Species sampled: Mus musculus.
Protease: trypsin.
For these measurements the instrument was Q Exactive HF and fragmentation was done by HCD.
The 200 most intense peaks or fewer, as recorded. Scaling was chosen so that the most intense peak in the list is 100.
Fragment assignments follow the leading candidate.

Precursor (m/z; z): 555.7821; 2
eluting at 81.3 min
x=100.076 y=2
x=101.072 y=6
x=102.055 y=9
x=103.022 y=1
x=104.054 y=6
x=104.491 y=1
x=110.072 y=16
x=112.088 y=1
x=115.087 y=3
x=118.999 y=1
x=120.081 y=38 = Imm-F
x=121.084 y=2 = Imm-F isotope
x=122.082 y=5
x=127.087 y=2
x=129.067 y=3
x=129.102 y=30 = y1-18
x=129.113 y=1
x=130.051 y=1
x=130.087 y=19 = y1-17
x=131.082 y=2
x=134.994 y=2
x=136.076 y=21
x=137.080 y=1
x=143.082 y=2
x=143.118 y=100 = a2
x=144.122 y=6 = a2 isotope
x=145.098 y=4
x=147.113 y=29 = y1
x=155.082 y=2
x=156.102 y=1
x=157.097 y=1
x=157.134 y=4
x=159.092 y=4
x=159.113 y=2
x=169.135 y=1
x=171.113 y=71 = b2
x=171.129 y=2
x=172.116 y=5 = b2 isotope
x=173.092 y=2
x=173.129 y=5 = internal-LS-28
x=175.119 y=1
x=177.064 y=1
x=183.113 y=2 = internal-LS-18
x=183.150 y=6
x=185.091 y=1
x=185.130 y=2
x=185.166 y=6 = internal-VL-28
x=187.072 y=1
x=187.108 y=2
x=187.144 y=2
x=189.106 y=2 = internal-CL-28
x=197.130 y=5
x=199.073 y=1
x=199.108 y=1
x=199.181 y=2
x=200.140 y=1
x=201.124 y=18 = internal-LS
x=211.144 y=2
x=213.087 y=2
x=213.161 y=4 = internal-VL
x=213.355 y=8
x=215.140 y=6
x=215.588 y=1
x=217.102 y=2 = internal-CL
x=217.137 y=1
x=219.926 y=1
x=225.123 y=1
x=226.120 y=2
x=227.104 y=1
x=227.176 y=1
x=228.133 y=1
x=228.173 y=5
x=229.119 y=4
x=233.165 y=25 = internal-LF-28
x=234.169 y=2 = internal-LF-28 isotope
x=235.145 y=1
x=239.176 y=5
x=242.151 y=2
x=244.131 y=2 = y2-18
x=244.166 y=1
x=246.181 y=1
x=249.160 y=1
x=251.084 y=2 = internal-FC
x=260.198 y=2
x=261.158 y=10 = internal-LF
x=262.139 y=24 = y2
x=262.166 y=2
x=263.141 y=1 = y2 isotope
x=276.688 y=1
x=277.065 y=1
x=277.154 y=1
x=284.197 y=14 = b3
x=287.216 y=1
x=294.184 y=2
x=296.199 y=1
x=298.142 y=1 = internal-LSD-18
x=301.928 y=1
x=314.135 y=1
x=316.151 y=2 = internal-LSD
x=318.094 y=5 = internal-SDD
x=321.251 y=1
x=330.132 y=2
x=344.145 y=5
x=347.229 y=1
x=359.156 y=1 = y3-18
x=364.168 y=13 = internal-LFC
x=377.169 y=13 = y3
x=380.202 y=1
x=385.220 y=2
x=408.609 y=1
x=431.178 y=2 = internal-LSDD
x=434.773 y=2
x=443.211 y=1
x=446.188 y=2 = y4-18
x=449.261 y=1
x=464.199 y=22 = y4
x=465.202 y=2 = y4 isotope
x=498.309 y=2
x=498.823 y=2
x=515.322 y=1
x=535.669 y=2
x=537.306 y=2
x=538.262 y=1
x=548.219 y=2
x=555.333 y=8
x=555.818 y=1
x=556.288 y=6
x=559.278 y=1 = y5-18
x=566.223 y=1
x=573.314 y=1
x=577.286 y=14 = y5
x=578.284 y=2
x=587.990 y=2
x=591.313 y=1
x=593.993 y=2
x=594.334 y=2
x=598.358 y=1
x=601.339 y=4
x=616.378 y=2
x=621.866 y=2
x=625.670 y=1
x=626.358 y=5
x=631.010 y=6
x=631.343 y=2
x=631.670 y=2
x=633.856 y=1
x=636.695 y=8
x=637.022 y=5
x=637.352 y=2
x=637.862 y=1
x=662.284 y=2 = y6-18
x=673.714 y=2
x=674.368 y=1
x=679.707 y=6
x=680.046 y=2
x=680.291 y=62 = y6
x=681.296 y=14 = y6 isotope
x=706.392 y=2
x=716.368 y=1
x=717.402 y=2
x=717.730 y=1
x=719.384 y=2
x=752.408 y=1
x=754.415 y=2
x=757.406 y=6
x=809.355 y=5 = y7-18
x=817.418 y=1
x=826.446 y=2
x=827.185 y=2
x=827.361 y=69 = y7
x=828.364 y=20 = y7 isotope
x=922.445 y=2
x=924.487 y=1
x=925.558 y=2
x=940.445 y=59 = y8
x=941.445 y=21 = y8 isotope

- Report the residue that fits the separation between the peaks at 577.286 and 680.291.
  Gap 103.005: cysteine (C), residue mass 103.009.

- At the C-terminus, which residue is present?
  Lysine, written K.

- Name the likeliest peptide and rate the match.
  {"AVLFCLSDDK": 0.99}

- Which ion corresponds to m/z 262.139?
  The peak at m/z 262.139 is assigned to y2, which represents the last 2 residues (DK), charge 1+.

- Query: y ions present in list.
  y1, y2, y3, y4, y5, y6, y7 and y8.